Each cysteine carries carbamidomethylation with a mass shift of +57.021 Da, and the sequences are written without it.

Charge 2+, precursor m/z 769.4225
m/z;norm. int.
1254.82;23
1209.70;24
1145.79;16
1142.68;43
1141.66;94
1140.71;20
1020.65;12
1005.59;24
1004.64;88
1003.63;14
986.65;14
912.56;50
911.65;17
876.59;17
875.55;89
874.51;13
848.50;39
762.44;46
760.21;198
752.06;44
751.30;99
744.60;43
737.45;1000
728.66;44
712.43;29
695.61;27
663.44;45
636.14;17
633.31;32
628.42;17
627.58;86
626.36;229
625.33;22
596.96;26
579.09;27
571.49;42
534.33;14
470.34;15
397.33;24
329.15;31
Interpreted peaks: 329.15 = y_3, 626.36 = y_6, 762.44 = y_7, 875.55 = y_8, 1004.64 = y_9, 1141.66 = y_10, 571.49 = y_10++, 1254.82 = y_11, 397.33 = b_3, 534.33 = b_4, 663.44 = b_5, 912.56 = b_7, 1209.70 = b_10, 744.60 = y_7-H2O, 760.21 = precursor-H2O++, 876.59 = y_8 isotope, 1005.59 = y_9 isotope, 1142.68 = y_10 isotope
Possible sequences:
1. M[+15.9949]K[+8.0142]LHELK[+8.0142]PAEGSR[+10.0083]	0.99
Theoretical neutral mass: 1536.8293 Da | Error: +0.8 ppm | Cleavages seen: 7 of 12 | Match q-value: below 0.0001 | Species: Staphylococcus aureus

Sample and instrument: In terms of species, the sample is from Staphylococcus aureus subsp. aureus str. Newman. Recorded for this sample: strain: Newman; material: cells; medium: chemically defined medium without methionine; treatment: methionine addition after methionine deprivation; dose: 10 mM methionine. Proteins were subjected to digestion with trypsin. Low-resolution MS/MS; allow 0.5 m/z on fragment masses.